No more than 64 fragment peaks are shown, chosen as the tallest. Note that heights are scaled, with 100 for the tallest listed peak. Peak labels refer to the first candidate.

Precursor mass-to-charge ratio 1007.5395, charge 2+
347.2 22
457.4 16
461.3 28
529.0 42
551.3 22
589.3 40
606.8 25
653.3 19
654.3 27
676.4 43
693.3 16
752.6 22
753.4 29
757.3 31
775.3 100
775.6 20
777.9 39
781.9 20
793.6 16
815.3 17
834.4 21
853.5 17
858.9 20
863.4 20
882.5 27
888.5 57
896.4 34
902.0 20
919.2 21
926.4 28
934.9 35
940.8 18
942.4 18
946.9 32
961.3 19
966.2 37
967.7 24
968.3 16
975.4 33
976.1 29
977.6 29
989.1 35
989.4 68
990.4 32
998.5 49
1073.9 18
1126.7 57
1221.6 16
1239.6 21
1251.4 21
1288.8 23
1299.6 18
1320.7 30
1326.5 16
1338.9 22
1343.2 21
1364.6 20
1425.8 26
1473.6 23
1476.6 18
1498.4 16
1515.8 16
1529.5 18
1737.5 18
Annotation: 589.3: y7+, 676.4: y8+ +S, 775.3: y9+ +V, 888.5: y10+ +I, 942.4: b9+, 1126.7: b11+ +AI, 1239.6: b12+ +I, 1338.9: b13+ +V, 1425.8: b14+ +S, 1320.7: b13-H2O+, 998.5: precursor-H2O++
Suggested sequence: LLVSQGESQAIIVSGPSGSGK - high
Modified residues: none | Elemental formula: C86H148N24O31 | Theoretical neutral mass: 2013.0742 Da | Cleavages seen: 5 of 20 | Organism: Prymnesium parvum | Measured neutral mass: 2013.064 Da | Order taken from the database: L1-Q9, A10-I11, G15-K21

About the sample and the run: The sample was sourced from Prymnesium parvum. Conditions of this sample: strain: 12B1; material: lyophilized cell pellet; extract: tryptic peptides (urea/SDS lysate). Digestion of the proteins employed trypsin. MS instrument: Orbitrap Fusion | fragmentation: CID. MS2 resolution: low (0.5 m/z tolerance).